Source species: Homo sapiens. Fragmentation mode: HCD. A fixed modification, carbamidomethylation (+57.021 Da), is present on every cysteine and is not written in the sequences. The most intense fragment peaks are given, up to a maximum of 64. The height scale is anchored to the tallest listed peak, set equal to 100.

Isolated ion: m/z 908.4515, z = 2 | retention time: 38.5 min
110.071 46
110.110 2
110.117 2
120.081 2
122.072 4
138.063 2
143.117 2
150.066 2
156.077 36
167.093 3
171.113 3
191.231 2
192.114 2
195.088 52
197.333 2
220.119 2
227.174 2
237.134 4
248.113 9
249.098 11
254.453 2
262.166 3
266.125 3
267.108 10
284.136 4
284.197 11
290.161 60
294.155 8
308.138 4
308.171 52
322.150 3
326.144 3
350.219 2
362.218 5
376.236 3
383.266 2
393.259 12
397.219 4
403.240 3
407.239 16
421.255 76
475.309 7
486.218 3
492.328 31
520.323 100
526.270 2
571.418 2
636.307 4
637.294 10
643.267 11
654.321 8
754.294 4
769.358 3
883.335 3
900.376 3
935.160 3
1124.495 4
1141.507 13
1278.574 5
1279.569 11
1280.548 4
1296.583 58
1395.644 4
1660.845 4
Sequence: HGLLVPNNTTDQELQH, 99%
Elemental formula: C77H122N24O27; Calculated monoisotopic mass: 1814.8911 Da; Mass error: -1.5 ppm; Backbone bonds with an ion: 11 of 15; Taxon: Homo sapiens; Order taken from the database: H1-G2, P6-N8
Ion assignments: 156.077 (y(1)) | 284.136 (y(2)) | 397.219 (y(3)) | 526.270 (y(4)) | 654.321 (y(5)) | 769.358 (y(6)) | 486.218 (y(8)^2) | 1296.583 (y(11)) | 1395.644 (y(12)) | 195.088 (b(2)) | 308.171 (b(3)) | 421.255 (b(4)) | 520.323 (b(5)) | 1660.845 (b(15)) | 266.125 (y(2)-18) | 267.108 (y(2)-17) | 636.307 (y(5)-18) | 637.294 (y(5)-17) | 1278.574 (y(11)-18) | 1279.569 (y(11)-17) | 290.161 (b(3)-18) | 403.240 (b(4)-18) | 167.093 (a(2)) | 393.259 (a(4)) | 492.328 (a(5)) | 143.117 (internal GL-28) | 171.113 (internal GL) | 227.174 (internal LL) | 284.197 (internal GLL) | 326.144 (internal PNN) | 383.266 (internal GLLV) | 643.267 (internal PNNTTD) | 110.071 (H immonium)